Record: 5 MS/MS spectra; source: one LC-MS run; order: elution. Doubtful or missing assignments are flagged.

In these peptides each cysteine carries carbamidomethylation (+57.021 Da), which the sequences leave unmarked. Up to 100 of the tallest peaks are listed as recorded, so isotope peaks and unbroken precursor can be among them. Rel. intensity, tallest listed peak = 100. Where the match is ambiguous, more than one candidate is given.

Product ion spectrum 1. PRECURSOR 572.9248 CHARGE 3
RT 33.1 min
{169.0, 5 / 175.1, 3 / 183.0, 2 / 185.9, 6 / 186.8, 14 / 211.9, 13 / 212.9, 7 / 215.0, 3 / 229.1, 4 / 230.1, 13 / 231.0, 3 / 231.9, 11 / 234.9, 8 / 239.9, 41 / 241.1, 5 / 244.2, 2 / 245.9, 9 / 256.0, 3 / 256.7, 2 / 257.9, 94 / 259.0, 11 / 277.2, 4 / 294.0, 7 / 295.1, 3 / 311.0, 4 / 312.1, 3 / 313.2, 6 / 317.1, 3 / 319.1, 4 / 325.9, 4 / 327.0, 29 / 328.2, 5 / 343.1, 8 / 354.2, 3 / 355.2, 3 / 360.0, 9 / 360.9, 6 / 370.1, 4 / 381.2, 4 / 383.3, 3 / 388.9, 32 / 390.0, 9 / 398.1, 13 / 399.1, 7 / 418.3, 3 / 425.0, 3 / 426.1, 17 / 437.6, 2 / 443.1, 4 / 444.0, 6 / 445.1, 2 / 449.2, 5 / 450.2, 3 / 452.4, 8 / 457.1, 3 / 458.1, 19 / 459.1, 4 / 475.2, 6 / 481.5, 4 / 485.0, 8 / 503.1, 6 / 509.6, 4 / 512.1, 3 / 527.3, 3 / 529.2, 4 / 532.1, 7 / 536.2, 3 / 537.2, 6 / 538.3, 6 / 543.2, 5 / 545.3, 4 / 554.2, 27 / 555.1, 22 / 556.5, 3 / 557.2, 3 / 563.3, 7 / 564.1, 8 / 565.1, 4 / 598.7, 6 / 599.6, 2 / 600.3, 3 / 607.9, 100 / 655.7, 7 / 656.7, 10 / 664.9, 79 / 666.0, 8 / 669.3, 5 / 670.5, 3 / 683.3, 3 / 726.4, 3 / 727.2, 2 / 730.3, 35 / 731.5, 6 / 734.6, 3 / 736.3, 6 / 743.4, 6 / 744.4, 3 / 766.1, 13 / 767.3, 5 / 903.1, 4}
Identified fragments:
  607.9 y12++
  257.9 b3
  664.9 y13++
  239.9 b3-H2O
  730.3 y14++
  388.9 b4
  458.1 y5-NH3
  186.8 b2
  766.1 y8
  231.9 y2
  390.0 b4 isotope
  343.1 y3-H2O
  485.0 b5-H2O
  532.1 y6
  503.1 b5
  767.3 y8 isotope
  459.1 y5-NH3 isotope
Proposed sequence: [Formyl]-GTAMNPVDHPHGGGEGR
Match confidence: probable
Mods: formylation on the N-terminus
Calculated mass: 1715.7434 Da
Explained intensity: 50%
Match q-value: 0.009
Protein: Large ribosomal subunit protein uL2 (rplB, P60424)
Measured neutral mass: 1715.753 Da

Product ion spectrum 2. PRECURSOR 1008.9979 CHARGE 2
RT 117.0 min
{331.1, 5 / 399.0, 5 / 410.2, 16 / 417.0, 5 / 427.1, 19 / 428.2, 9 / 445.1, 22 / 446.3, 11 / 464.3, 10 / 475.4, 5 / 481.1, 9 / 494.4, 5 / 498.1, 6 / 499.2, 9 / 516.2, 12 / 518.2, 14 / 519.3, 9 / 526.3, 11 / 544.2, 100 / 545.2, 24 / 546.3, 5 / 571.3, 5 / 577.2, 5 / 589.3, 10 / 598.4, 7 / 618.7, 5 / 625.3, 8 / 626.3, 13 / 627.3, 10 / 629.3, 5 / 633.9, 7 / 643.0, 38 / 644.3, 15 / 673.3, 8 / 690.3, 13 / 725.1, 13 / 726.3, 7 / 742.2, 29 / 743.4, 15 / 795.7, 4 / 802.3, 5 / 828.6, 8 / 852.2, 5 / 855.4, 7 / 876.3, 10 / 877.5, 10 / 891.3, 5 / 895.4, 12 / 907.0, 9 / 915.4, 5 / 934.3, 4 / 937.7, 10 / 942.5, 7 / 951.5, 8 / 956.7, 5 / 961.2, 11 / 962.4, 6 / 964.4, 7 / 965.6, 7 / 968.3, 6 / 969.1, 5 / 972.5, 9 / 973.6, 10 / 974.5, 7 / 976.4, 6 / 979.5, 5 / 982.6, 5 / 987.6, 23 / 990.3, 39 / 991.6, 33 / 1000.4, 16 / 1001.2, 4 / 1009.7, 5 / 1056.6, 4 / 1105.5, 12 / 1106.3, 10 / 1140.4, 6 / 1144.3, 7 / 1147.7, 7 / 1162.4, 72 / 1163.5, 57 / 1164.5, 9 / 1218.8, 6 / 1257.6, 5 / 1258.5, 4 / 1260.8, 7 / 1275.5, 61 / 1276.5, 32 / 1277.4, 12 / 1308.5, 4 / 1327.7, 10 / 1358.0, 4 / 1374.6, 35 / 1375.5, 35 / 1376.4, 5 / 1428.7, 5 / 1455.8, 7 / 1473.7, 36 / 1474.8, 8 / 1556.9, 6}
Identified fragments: no assignments
Proposed sequence: none found
Measured neutral mass: 2015.981 Da

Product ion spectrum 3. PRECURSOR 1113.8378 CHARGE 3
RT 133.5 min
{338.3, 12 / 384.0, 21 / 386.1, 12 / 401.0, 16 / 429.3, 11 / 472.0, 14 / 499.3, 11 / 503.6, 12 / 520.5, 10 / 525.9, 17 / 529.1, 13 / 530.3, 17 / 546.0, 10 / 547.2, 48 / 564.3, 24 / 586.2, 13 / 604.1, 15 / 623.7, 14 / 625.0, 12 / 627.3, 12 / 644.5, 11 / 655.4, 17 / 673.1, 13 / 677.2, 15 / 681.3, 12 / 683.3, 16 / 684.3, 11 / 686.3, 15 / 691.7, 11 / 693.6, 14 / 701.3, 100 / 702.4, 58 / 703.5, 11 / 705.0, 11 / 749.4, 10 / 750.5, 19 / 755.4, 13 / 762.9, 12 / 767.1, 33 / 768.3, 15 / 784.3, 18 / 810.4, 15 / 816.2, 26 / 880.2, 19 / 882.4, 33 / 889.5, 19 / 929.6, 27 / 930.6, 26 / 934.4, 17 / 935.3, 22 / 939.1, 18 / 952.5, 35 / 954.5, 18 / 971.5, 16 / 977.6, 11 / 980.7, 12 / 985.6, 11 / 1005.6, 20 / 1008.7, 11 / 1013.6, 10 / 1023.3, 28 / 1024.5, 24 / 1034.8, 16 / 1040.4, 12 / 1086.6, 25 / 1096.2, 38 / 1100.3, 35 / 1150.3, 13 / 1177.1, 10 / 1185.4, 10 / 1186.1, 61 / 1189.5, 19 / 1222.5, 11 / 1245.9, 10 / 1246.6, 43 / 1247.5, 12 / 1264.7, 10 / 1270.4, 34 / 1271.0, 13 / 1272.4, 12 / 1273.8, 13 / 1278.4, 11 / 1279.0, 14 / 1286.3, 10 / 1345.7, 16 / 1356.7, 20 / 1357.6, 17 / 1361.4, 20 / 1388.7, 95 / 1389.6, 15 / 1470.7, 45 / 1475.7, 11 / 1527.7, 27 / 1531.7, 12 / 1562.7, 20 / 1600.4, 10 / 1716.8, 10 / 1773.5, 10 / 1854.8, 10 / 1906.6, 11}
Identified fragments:
  701.3 y6
  1388.7 y25++
  1186.1 y21++
  702.4 y6 isotope
  1246.6 y11
  1100.3 y19++
  1270.4 b13
  1023.3 b11-NH3
  929.6 y8
  816.2 y7
  564.3 b6
  384.0 b5-NH3
  1361.4 y12
  1562.7 b15
  889.5 y16++
  784.3 b8
  401.0 b5
  683.3 y6-H2O
  604.1 y5 or b7-NH3
  810.4 b16++
  586.2 y5-H2O
  1150.3 y20++
  1247.5 y11 isotope
  1040.4 b11
  681.3 y12++
  980.7 y26+++ or b19-H2O++
  1278.4 y23++
  546.0 b6-H2O
Proposed sequence: GGDGNYGYNAATEEYGN[Deamidated]MIDM[Oxidation]GILDPTKVTR
Match confidence: likely
Measured neutral mass: 3338.492 Da

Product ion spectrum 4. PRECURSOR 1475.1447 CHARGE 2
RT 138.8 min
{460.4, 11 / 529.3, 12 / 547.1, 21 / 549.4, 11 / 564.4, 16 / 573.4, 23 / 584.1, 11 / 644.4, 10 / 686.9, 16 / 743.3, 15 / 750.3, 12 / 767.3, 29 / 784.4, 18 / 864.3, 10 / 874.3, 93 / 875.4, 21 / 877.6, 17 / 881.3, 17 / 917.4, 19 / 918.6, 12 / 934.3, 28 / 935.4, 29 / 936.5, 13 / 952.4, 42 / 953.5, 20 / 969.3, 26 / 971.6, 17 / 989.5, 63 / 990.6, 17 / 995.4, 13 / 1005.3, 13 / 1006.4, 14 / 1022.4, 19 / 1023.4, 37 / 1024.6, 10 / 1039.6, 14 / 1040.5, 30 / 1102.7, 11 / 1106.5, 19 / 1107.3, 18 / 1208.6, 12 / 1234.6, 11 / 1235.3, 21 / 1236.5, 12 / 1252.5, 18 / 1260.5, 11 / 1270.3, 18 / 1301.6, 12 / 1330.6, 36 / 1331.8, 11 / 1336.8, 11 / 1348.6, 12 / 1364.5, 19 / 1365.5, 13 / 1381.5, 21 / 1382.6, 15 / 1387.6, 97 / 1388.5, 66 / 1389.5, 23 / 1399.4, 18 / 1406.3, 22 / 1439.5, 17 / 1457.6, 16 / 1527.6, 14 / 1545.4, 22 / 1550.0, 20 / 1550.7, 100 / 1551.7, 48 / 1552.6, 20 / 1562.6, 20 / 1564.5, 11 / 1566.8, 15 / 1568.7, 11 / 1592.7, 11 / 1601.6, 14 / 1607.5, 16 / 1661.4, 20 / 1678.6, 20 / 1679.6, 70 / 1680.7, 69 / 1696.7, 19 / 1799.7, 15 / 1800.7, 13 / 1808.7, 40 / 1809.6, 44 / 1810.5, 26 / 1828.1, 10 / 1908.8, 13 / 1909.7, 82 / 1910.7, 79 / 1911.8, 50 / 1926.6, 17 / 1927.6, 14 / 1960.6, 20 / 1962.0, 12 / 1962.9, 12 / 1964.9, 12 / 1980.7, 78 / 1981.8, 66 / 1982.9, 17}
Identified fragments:
  1550.7 y14
  1387.6 y13
  874.3 y8
  1909.7 y17
  1910.7 y17 isotope
  1980.7 y18
  1679.6 y15
  1680.7 y15 isotope
  1981.8 y18 isotope
  1388.5 y13 isotope
  989.5 y9
  1551.7 y14 isotope
  1809.6 y16 isotope
  952.4 b10-NH3
  1808.7 y16
  1023.4 b11-NH3
  1330.6 y12
  1040.5 b11
  969.3 b10
  573.4 y5
  875.4 y8 isotope
  547.1 b6-NH3
  1381.5 b14-H2O
  1562.6 b15
  1960.6 b19
  953.5 b10-NH3 isotope
  1022.4 b11-H2O
  1252.5 b13-H2O
  1270.3 b13
  784.4 b8
  1399.4 b14
  990.6 y9 isotope
  881.3 b9-NH3
  1382.6 b14-H2O isotope
  743.3 y7
  1601.6 b16-H2O
  460.4 y4
  1102.7 y10
Proposed sequence: GGDGNYGYNAATEEYGN[Ammonia-loss]MIDMGILDPTK
Match confidence: likely
Measured neutral mass: 2948.275 Da

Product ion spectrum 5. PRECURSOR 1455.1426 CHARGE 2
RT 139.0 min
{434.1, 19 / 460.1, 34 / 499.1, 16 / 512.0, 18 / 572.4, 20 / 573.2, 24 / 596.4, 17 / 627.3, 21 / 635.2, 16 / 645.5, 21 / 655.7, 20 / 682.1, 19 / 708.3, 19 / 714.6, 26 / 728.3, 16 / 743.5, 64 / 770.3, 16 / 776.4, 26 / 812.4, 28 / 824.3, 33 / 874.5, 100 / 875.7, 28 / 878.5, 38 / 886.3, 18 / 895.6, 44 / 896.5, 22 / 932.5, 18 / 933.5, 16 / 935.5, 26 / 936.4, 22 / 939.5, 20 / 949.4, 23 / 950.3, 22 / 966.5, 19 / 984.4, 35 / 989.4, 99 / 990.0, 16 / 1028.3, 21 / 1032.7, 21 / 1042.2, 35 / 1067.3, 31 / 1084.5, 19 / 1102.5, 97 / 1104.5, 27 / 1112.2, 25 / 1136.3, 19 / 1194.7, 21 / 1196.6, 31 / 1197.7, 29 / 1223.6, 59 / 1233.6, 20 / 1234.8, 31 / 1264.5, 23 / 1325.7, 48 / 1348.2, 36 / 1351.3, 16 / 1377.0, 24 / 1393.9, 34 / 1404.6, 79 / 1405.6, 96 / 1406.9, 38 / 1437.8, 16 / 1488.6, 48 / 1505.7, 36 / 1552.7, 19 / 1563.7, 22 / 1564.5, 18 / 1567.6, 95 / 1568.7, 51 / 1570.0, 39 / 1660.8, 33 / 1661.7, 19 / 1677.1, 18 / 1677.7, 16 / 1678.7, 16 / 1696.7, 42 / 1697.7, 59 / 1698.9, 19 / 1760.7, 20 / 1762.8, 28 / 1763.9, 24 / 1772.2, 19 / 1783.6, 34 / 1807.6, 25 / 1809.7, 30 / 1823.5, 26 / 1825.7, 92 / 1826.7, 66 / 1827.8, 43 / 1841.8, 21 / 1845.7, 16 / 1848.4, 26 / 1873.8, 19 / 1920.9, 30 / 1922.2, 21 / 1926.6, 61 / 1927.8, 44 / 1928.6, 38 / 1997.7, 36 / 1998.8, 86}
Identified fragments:
  874.5 y8
  989.4 y9
  1102.5 y10
  1567.6 y14
  1825.7 y16
  1404.6 y13
  1826.7 y16 isotope
  743.5 y7
  1926.6 y17
  1568.7 y14 isotope
  1696.7 y15
  1997.7 y18
  1505.7 b14
  460.1 y4
  824.3 b8-NH3
  1067.3 b11-NH3
  875.7 y8 isotope
  1807.6 b17
  573.2 y5
  1233.6 y11
  1084.5 b11 or y10-H2O
Proposed sequence: GDGNYGYNAATEEYGNMIDMGILDPTK
Match confidence: confident
Mods: none
Calculated mass: 2908.2531 Da
Explained intensity: 34%
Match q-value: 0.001
Protein: Chaperonin GroEL (groEL, P0A6F7)
Measured neutral mass: 2908.271 Da
Termini: one end was not made by the enzyme

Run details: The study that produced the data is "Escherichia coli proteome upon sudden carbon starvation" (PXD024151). Organism of origin: Escherichia coli. The study compares the proteome of Escherichia coli in exponential growth in LB with cells that were suddenly shifted to carbon-free M9 salts for 4 hours. Each condition has two biological replicates, analysed label-free. Recorded for this sample: material: cells. Protease: trypsin. Acquired on LTQ Orbitrap Elite with CID. Fragment m/z values are accurate only to about 0.5.